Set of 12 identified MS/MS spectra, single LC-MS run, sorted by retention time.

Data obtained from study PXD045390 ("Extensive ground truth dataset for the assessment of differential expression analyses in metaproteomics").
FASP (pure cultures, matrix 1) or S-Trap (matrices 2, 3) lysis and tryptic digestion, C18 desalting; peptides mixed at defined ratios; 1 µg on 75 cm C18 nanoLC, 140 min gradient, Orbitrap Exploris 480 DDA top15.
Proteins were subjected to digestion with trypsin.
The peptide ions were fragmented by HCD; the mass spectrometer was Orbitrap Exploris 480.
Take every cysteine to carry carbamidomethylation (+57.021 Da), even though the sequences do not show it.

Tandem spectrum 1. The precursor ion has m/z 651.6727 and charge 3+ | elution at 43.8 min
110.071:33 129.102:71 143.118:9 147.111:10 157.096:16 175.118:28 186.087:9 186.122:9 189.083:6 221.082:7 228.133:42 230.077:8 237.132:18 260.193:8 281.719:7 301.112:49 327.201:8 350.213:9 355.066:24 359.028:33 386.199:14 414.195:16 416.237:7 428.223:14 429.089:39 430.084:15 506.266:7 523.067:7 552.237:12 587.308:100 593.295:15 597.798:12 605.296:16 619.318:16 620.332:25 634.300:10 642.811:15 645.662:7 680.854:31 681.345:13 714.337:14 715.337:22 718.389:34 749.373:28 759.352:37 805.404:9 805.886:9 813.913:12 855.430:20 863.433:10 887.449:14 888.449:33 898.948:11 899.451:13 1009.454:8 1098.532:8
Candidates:
1. GVAVEHGPLTHHLQNTSR [99%]
Labelled peaks:
  175.12 y1
  605.30 y5
  718.39 y6
  855.43 y7
  428.22 y7(2+)
  680.85 y12(2+)
  749.37 y13(2+)
  813.91 y14(2+)
  863.43 y15(2+)
  898.95 y16(2+)
  157.10 b2
  228.13 b3
  327.20 b4
  593.30 b6
  805.40 y14-NH3(2+)
  129.10 a2
  645.66 prec-H2O(3+)
  110.07 Imm-H
  899.45 y16(2+) 13C

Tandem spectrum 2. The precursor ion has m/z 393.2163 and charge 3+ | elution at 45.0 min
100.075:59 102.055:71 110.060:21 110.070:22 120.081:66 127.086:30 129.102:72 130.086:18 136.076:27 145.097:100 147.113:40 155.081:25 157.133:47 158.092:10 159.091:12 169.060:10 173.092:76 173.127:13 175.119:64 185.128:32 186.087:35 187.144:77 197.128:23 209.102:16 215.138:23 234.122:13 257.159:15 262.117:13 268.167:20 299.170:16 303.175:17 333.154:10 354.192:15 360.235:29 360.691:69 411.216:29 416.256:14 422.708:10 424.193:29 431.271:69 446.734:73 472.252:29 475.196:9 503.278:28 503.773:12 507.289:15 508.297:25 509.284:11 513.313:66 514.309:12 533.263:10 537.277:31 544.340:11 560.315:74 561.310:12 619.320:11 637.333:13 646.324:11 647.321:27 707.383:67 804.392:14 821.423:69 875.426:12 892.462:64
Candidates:
1. ATIANFEAGKR [99%]
Labelled peaks:
  175.12 y1
  360.24 y3
  431.27 y4
  560.32 y5
  707.38 y6
  354.19 y6(2+)
  821.42 y7
  411.22 y7(2+)
  892.46 y8
  446.73 y8(2+)
  503.28 y9(2+)
  173.09 b2
  875.43 b9
  158.09 y1-NH3
  804.39 y7-NH3
  155.08 b2-H2O
  268.17 b3-H2O
  145.10 a2
  157.13 IA-CO internal
  185.13 IA internal
  186.09 AN internal
  187.14 TI-CO internal
  197.13 TI-H2O internal
  215.14 TI internal
  234.12 NF-CO internal
  257.16 AGK internal
  262.12 NF internal
  299.17 IAN internal
  333.15 ANF internal
  102.06 Imm-E
  120.08 Imm-F

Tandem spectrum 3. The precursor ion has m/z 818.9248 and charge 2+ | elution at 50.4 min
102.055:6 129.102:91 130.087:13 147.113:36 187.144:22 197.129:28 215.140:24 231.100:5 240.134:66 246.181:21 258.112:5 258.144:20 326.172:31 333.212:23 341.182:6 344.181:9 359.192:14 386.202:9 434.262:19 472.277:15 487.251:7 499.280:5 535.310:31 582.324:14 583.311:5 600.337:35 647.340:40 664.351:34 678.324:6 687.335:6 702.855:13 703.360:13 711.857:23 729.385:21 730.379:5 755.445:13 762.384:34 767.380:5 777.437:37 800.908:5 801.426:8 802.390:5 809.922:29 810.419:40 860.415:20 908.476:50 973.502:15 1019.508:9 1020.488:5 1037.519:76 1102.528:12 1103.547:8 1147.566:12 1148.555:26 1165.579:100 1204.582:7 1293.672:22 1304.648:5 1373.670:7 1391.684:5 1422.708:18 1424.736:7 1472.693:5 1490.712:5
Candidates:
1. ITEKQEMLETTSVK [99%]
Labelled peaks:
  147.11 y1
  246.18 y2
  333.21 y3
  434.26 y4
  535.31 y5
  664.35 y6
  777.44 y7
  908.48 y8
  1037.52 y9
  1165.58 y10
  1293.67 y11
  647.34 y11(2+)
  1422.71 y12
  711.86 y12(2+)
  762.38 y13(2+)
  215.14 b2
  344.18 b3
  472.28 b4
  600.34 b5
  729.39 b6
  860.42 b7
  973.50 b8
  487.25 b8(2+)
  1304.65 b11
  1391.68 b12
  129.10 y1-H2O
  130.09 y1-NH3
  1019.51 y9-H2O
  1020.49 y9-NH3
  1147.57 y10-H2O
  1148.56 y10-NH3
  702.86 y12-H2O(2+)
  197.13 b2-H2O
  326.17 b3-H2O
  582.32 b5-H2O
  583.31 b5-NH3
  1373.67 b12-H2O
  687.34 b12-H2O(2+)
  187.14 a2
  809.92 prec-H2O(2+)
  810.42 prec-NH3(2+)
  231.10 TE internal
  240.13 EK-H2O internal
  258.14 EK internal
  341.18 TEK-H2O internal
  359.19 TEK internal
  386.20 EKQ internal
  102.06 Imm-E
  703.36 y12-H2O(2+) 13C

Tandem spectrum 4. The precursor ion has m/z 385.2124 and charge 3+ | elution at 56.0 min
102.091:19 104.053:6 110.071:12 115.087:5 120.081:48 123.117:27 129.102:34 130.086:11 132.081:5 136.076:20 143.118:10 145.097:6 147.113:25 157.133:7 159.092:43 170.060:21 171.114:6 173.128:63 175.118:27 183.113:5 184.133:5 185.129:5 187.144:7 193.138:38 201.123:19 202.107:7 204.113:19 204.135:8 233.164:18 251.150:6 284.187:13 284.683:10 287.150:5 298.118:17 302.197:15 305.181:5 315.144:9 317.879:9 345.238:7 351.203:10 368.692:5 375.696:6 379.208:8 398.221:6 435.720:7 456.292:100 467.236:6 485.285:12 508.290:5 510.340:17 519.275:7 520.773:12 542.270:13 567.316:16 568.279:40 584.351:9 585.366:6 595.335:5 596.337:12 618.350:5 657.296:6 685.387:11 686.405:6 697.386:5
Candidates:
1. LGIDHVVDASK [90%]
Labelled peaks:
  147.11 y1
  305.18 y3
  519.28 y5
  618.35 y6
  435.72 y8(2+)
  520.77 y10(2+)
  171.11 b2
  129.10 y1-H2O
  130.09 y1-NH3
  143.12 a2
  379.21 prec-H2O(3+)
  110.07 Imm-H

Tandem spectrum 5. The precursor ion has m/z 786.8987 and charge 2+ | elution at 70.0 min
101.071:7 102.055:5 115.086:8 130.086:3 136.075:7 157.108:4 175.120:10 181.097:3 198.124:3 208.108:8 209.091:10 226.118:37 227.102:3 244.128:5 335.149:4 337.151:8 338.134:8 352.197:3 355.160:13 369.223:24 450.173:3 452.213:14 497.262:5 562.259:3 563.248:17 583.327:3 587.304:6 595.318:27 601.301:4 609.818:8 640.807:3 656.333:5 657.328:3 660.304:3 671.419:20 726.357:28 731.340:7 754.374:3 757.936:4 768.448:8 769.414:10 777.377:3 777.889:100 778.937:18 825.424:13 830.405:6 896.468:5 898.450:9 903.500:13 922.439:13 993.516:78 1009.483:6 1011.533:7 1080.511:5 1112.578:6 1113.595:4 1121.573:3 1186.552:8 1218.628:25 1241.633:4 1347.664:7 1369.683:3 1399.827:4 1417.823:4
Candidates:
1. QPEPQPAVMPEPPR [99%]
Labelled peaks:
  175.12 y1
  369.22 y3
  595.32 y5
  726.36 y6
  825.42 y7
  896.47 y8
  993.52 y9
  497.26 y9(2+)
  1121.57 y10
  1218.63 y11
  609.82 y11(2+)
  1347.66 y12
  226.12 b2
  355.16 b3
  452.21 b4
  157.11 y1-H2O
  352.20 y3-NH3
  601.30 y11-NH3(2+)
  208.11 b2-H2O
  209.09 b2-NH3
  337.15 b3-H2O
  338.13 b3-NH3
  562.26 b5-H2O
  563.25 b5-NH3
  731.34 b7-NH3
  830.41 b8-NH3
  1186.55 b11-H2O
  101.07 a1
  198.12 a2
  777.89 prec-H2O(2+)
  227.10 PE internal
  102.06 Imm-E
Probable co-eluting peptide: TTQETLELSTASYK (2+), giving y8 898.45, y9 1011.53, y10 1112.58, y12 1369.68

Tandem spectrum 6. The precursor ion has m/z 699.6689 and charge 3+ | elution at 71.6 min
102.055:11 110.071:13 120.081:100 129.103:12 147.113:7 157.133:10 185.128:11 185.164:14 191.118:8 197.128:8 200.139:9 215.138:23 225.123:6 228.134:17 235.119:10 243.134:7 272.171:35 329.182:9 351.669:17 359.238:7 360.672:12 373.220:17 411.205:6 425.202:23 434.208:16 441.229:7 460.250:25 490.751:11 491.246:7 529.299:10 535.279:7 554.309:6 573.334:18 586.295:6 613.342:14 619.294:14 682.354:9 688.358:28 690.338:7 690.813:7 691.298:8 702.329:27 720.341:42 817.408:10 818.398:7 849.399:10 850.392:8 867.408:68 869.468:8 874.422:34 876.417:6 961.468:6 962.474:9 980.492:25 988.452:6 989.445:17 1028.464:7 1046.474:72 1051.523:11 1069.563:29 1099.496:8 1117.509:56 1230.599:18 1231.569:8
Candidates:
1. HPGAAGQTFLAGDGEDLSTPR [99%]
Labelled peaks:
  272.17 y2
  373.22 y3
  460.25 y4
  573.33 y5
  688.36 y6
  817.41 y7
  874.42 y8
  989.45 y9
  1046.47 y10
  1117.51 y11
  1230.60 y12
  235.12 b2
  434.21 b5
  619.29 b7
  720.34 b8
  360.67 b8(2+)
  867.41 b9
  980.49 b10
  490.75 b10(2+)
  1051.52 b11
  1028.46 y10-H2O
  1099.50 y11-H2O
  702.33 b8-H2O
  351.67 b8-H2O(2+)
  849.40 b9-H2O
  850.39 b9-NH3
  425.20 b9-H2O(2+)
  962.47 b10-H2O
  157.13 LA-CO internal
  185.13 LA internal
  102.06 Imm-E
  110.07 Imm-H
  120.08 Imm-F

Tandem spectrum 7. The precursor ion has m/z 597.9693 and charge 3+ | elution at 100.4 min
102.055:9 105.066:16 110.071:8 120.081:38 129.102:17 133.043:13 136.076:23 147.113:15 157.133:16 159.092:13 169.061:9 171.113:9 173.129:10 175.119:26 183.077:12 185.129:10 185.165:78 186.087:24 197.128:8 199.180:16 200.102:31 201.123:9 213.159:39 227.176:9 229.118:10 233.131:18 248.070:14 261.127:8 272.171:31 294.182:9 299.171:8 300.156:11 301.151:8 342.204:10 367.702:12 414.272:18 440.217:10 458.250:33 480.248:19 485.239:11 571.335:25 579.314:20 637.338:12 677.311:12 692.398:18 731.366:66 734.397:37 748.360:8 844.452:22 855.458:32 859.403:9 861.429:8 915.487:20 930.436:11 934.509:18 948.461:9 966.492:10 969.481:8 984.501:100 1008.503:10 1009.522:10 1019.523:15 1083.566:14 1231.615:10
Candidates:
1. AQTPYGTSAAICIWPR [99%]
Labelled peaks:
  175.12 y1
  272.17 y2
  458.25 y3
  571.34 y4
  731.37 y5
  844.45 y6
  915.49 y7
  1231.62 y11
  200.10 b2
  301.15 b3
  183.08 b2-NH3
  930.44 b10-H2O
  133.04 Imm-C(cam)
  136.08 Imm-Y
  159.09 Imm-W
Probable co-eluting peptide: LVEYLVGEFK (2+), giving y1 147.11, b2 213.16, y2 294.18, b3 342.20, y4 480.25, y5 579.31, y6 692.40, y7 855.46, y8 984.50, y9 1083.57

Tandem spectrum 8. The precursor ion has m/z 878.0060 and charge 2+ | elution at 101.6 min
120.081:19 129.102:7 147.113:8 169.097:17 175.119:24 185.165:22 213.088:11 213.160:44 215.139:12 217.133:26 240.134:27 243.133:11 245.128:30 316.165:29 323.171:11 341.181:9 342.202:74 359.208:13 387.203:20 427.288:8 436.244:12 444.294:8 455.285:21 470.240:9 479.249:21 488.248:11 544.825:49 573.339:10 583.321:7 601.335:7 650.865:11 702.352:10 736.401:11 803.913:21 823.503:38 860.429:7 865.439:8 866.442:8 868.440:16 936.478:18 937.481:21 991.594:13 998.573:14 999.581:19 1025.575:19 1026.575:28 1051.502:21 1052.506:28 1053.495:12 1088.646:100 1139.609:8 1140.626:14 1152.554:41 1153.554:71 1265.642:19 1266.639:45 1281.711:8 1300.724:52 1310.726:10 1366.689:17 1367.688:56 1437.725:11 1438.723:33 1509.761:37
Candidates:
1. LVELPDPPAPPGQVVVK [90%]
Labelled peaks:
  147.11 y1
  823.50 y8
  991.59 y10
  1088.65 y11
  544.83 y11(2+)
  1300.72 y13
  650.87 y13(2+)
  213.16 b2
  342.20 b3
  455.29 b4
  129.10 y1-H2O
  427.29 y4-NH3
  185.17 a2
  323.17 APPG internal
Probable co-eluting peptide: FPAATLTDAEYEAVVR (2+), giving y1 175.12, b2 245.13, b3 316.17, b4 387.20, y4 444.29, b5 488.25, y5 573.34, b6 601.34, y6 736.40, y7 865.44, y8 936.48, y9 1051.50, y10 1152.55, y11 1265.64, y12 1366.69, y13 1437.73

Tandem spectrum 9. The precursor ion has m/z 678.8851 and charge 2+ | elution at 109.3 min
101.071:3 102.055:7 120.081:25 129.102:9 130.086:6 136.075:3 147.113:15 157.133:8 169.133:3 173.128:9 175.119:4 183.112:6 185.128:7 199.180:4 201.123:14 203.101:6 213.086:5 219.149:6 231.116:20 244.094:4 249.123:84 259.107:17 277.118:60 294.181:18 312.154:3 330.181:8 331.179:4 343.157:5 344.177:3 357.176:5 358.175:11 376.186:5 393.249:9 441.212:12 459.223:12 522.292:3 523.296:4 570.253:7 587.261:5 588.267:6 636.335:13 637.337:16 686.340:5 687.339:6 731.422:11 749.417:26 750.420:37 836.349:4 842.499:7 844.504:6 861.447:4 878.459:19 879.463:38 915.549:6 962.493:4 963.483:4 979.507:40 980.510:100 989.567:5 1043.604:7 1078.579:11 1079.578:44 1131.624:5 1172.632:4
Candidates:
1. ALEGAAIWVTGLR [90%]
Labelled peaks:
  175.12 y1
  731.42 y6
  844.50 y7
  915.55 y8
  1043.60 y10
  1172.63 y11
  185.13 b2
  157.13 a2
  102.06 Imm-E
Probable co-eluting peptide: EFVTELNEVFK (2+), giving y1 147.11, b2 277.12, y2 294.18, b3 376.19, y3 393.25, y4 522.29, y5 636.34, y6 749.42, y7 878.46, y8 979.51, y9 1078.58

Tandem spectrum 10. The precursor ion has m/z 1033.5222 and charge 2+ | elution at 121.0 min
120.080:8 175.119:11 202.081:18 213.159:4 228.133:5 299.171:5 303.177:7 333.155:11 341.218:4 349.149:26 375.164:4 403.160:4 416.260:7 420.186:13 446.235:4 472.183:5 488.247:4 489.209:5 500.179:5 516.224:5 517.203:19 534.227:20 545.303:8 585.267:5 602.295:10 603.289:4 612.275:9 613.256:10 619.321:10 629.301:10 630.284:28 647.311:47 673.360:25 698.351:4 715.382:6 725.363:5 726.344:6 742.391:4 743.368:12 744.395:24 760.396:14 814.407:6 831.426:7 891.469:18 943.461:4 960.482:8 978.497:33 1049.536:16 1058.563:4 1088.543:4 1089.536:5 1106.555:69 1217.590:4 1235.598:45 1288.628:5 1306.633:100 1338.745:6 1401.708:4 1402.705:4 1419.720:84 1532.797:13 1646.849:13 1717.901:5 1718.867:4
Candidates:
1. SNFANIIAEGASFAGAELQR [99%]
Labelled peaks:
  175.12 y1
  303.18 y2
  416.26 y3
  545.30 y4
  673.36 y6
  744.40 y7
  891.47 y8
  978.50 y9
  1049.54 y10
  1106.56 y11
  1235.60 y12
  1306.63 y13
  1419.72 y14
  1532.80 y15
  1646.85 y16
  202.08 b2
  349.15 b3
  420.19 b4
  534.23 b5
  647.31 b6
  760.40 b7
  831.43 b8
  960.48 b9
  1088.54 b11
  1089.54 y11-NH3
  1217.59 y12-H2O
  1288.63 y13-H2O
  1401.71 y14-H2O
  403.16 b4-NH3
  516.22 b5-H2O
  517.20 b5-NH3
  629.30 b6-H2O
  630.28 b6-NH3
  742.39 b7-H2O
  743.37 b7-NH3
  814.41 b8-NH3
  619.32 a6
  228.13 NI internal
  299.17 ANI internal
  333.16 NFA internal
  341.22 NII internal
  446.24 FANI internal
  120.08 Imm-F
  1402.71 y14-H2O 13C

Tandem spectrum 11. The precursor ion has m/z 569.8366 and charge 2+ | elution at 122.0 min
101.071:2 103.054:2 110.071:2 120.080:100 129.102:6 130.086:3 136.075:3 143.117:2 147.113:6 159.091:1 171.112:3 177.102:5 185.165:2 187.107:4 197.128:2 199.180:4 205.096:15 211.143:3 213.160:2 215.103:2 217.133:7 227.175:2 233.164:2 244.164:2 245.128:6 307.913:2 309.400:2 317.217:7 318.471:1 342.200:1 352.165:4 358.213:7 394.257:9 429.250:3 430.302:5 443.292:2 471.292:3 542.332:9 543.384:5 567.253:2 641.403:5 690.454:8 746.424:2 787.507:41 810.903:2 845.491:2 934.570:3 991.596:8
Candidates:
1. FGFPFIIAVK [99%]
Labelled peaks:
  147.11 y1
  317.22 y3
  430.30 y4
  543.38 y5
  690.45 y6
  787.51 y7
  394.26 y7(2+)
  934.57 y8
  991.60 y9
  205.10 b2
  352.17 b3
  129.10 y1-H2O
  130.09 y1-NH3
  177.10 a2
  143.12 AV-CO internal
  171.11 AV internal
  199.18 II-CO internal
  217.13 FP-CO internal
  227.18 II internal
  245.13 FP internal
  358.21 PFI internal
  471.29 PFII internal
  542.33 PFIIA internal
  641.40 PFIIAV internal
  120.08 Imm-F

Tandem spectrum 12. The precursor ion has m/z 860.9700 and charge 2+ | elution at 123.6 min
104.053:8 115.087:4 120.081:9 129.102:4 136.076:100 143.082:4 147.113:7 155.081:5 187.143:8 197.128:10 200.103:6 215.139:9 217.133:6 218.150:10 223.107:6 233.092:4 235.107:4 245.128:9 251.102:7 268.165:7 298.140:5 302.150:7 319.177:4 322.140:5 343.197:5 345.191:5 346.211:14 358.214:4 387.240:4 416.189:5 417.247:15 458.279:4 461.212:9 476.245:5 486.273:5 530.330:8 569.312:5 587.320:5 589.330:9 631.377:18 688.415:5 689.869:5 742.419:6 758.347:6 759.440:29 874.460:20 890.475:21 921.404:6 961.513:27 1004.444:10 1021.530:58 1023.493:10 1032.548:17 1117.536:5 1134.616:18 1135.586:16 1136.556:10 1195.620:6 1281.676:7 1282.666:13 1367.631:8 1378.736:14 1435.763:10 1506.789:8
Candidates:
1. ITAGPFIFDAVLETAR [99%]
Labelled peaks:
  476.25 y4
  589.33 y5
  759.44 y7
  874.46 y8
  1021.53 y9
  1134.62 y10
  1281.68 y11
  1378.74 y12
  689.87 y12(2+)
  1435.76 y13
  1506.79 y14
  215.14 b2
  343.20 b4
  587.32 b6
  197.13 b2-H2O
  268.17 b3-H2O
  569.31 b6-H2O
  187.14 a2
  302.15 GPF internal
  358.21 PFI internal
  120.08 Imm-F
Probable co-eluting peptide: AAGFNPEAYTLYSYAAMQTIAGAAK (3+), giving b2 143.08, y1 147.11, b3 200.10, y2 218.15, y4 346.21, y5 417.25, b5 461.21, y6 530.33, y7 631.38, b8 758.35, y9 890.48, b9 921.40, y10 961.51, y11 1032.55, y12 1195.62